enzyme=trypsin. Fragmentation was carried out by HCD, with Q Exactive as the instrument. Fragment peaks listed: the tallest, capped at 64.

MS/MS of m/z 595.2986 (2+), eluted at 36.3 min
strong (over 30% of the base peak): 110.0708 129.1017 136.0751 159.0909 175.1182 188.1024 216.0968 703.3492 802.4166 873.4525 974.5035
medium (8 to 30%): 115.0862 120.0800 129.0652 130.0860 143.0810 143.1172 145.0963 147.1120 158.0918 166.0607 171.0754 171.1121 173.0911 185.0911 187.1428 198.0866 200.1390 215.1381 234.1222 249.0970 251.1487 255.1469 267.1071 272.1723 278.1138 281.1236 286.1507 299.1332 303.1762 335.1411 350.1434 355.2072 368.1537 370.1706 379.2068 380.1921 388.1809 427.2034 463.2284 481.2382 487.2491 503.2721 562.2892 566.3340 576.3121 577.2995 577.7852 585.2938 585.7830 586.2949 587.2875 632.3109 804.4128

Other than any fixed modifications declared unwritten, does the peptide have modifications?
No modifications to list.

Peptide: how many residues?
Peptide length = 11 residues.

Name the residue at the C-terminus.
Arginine (R).

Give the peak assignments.
143.1172 AV-CO internal, 145.0963 TA-CO internal, 158.0918 y1-NH3, 159.0909 W immonium, 171.1121 AV internal, 173.0911 TA internal, 175.1182 y1, 188.1024 a2, 198.0866 b2-H2O, 216.0968 b2, 299.1332 b3-H2O, 370.1706 b4-H2O, 388.1809 b4, 487.2491 b5, 503.2721 y4, 586.2949 parent-H2O++, 632.3109 y5, 703.3492 y6, 802.4166 y7, 873.4525 y8, 974.5035 y9

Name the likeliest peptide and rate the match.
{"NTTAVAEAWAR": 0.99}

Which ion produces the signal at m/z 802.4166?
What appears at m/z 802.4166 is y7, namely the last 7 residues (VAEAWAR), charge 1+.

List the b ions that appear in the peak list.
b2, b4 and b5.

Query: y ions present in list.
y1, y4, y5, y6, y7, y8 and y9.

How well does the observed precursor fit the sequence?
The mass error is -5.1 ppm, as the calculated m/z is 595.3016.